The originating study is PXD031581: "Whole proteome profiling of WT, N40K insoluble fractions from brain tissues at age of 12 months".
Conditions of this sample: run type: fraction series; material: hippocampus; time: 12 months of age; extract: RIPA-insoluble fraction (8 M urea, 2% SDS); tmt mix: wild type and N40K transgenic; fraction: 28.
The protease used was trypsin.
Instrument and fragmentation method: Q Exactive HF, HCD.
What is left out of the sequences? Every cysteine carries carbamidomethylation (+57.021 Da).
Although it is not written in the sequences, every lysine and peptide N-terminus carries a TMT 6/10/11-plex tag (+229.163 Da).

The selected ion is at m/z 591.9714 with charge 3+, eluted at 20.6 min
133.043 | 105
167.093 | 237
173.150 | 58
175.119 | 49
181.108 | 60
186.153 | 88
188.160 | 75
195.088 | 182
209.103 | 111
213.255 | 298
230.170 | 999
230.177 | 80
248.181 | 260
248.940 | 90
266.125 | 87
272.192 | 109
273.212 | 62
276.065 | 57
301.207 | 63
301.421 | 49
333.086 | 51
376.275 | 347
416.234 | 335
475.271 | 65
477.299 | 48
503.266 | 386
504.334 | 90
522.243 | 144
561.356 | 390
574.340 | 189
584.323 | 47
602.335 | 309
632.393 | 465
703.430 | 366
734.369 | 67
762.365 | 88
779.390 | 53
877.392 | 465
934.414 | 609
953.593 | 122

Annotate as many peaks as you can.
imm(C(cam)) at 133.04, GH-CO internal at 167.09, HA-CO internal at 181.11, GH internal at 195.09, HA internal at 209.10, cleaved tag at 230.17, GHA internal at 266.13, a1 at 273.21, CD internal at 276.07, b1 at 301.21, CDG internal at 333.09, y1 at 376.28, b2 at 416.23, a3 at 475.27, b3 at 503.27, y2 at 504.33, y3 at 561.36, a4 at 574.34, b4-H2O at 584.32, b4 at 602.34, y4 at 632.39, y5 at 703.43, a5 at 734.37, b5 at 762.37, b6 at 877.39, b7 at 934.41

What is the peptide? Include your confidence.
ADSVCDGHAAGQK
Posterior probability: 0.99